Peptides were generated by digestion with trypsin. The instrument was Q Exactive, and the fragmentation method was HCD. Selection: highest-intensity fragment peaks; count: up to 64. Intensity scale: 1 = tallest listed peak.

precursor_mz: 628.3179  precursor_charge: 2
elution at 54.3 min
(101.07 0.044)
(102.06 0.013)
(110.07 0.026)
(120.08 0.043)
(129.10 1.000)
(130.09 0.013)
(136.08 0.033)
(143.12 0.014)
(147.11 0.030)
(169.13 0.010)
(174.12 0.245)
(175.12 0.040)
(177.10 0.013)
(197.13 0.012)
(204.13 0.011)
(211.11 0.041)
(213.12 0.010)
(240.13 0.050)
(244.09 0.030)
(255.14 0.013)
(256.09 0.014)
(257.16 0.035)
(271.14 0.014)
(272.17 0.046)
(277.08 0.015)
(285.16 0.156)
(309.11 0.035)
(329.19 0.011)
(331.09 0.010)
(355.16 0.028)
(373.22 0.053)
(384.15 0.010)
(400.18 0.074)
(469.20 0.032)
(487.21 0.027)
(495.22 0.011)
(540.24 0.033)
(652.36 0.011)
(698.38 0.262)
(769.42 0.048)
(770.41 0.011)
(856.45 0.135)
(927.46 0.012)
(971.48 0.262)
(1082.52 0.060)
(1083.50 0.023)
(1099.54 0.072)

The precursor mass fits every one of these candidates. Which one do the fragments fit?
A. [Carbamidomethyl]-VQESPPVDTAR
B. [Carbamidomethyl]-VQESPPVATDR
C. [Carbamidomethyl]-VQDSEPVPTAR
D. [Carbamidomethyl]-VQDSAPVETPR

D
A count of matched b and y ions gives 4 for A, 4 for B, 9 for C and 11 for D.

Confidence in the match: strong, 85%
Ions assigned: {"101.07": "Q immonium", "102.06": "E immonium", "129.10": "a1", "169.13": "internal-PV-CO", "175.12": "y1", "197.13": "internal-PV", "244.09": "internal-QD", "255.14": "y2-NH3", "257.16": "a2", "272.17": "y2", "285.16": "b2", "373.22": "y3", "400.18": "b3", "469.20": "b4-H2O", "487.21": "b4", "540.24": "b5-H2O", "698.38": "y6", "769.42": "y7", "856.45": "y8", "971.48": "y9", "1099.54": "y10"}